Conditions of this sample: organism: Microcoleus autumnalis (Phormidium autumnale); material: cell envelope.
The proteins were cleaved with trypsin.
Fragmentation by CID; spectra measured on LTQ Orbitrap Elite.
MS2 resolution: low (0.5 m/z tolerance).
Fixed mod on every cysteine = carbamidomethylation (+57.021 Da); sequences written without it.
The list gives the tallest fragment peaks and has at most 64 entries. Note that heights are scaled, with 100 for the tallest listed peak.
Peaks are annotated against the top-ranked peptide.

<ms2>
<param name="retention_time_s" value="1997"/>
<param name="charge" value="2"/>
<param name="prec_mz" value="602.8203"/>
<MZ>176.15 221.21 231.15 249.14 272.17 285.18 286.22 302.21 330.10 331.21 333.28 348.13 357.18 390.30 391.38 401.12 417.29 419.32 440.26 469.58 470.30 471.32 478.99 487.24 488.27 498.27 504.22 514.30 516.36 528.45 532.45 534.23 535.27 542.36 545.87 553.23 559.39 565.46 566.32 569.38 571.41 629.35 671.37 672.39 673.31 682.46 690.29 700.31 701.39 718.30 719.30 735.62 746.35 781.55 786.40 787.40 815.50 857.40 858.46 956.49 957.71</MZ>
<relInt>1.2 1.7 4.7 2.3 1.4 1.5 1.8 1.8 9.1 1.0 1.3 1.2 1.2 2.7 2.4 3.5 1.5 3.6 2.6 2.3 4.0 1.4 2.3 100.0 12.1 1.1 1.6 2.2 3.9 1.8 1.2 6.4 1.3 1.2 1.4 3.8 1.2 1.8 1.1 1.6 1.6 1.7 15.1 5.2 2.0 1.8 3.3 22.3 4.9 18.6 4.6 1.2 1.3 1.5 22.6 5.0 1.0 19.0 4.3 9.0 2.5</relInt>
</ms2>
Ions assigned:
390.30	y4
487.24	y5
671.37	y7
786.40	y8
857.40	y9
956.49	y10
478.99	y10^2
249.14	b2
419.32	b4
534.23	b5
718.30	b7
231.15	b2-H2O
330.10	b3-H2O
401.12	b4-H2O
516.36	b5-H2O
700.31	b7-H2O
690.29	a7
488.27	y5 13C
535.27	b5 13C
672.39	y7 13C
701.39	b7-H2O 13C
719.30	b7 13C
858.46	y9 13C
Best hit: FTVADAIPGSAR
P(correct): 99%
PTMs: none
Calculated monoisotopic mass: 1203.6248 Da
Matched intensity: 80%
Bonds covered: 6 of 11
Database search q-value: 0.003
Termini: one end was not made by the enzyme
Stretches of unproven order: F1-T2, A6-I7, G9-R12